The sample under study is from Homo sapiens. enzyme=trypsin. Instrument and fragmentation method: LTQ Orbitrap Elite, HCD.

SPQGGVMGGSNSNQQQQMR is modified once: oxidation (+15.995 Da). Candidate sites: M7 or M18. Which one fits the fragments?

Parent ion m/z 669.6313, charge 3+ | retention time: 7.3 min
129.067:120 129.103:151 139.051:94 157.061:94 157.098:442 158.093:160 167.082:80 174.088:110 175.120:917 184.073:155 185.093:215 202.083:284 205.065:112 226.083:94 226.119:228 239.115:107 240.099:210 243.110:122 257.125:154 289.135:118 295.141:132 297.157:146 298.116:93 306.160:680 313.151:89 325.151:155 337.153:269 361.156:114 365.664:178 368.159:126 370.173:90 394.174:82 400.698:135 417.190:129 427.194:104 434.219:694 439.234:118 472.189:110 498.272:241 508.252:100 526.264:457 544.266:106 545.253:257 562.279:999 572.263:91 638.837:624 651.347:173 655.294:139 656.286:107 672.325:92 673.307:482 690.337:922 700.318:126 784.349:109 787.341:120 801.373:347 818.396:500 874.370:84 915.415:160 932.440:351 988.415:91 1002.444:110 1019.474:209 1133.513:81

Putting the modification on M7 matches y3 at 434.219, y4 at 562.279 and y5 at 690.337; putting it on M18 does not. Localized to M7: SPQGGVM[Oxidation]GGSNSNQQQQMR.

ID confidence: 98%
Explained peaks: 157.098 -> a2, 158.093 -> y1-NH3, 167.082 -> b2-H2O, 174.088 -> internal-SN-CO, 175.120 -> y1, 184.073 -> internal-SN-H2O, 185.093 -> b2, 202.083 -> internal-SN, 205.065 -> internal-M[Oxidation]G, 226.119 -> internal-PQ, 243.110 -> internal-NQ, 257.125 -> internal-QQ, 289.135 -> y2-NH3, 295.141 -> b3-H2O, 306.160 -> y2, 313.151 -> b3, 361.156 -> internal-GGVM[Oxidation], 370.173 -> b4, 417.190 -> y3-NH3, 427.194 -> b5, 434.219 -> y3, 439.234 -> internal-PQGGV, 498.272 -> a6, 508.252 -> b6-H2O, 526.264 -> b6, 544.266 -> y4-H2O, 545.253 -> y4-NH3, 562.279 -> y4, 655.294 -> b7-H2O, 690.337 -> y5, 787.341 -> b9, 801.373 -> y6-NH3, 818.396 -> y6, 874.370 -> b10, 915.415 -> y7-NH3, 932.440 -> y7, 988.415 -> b11, 1002.444 -> y8-NH3, 1019.474 -> y8, 1133.513 -> y9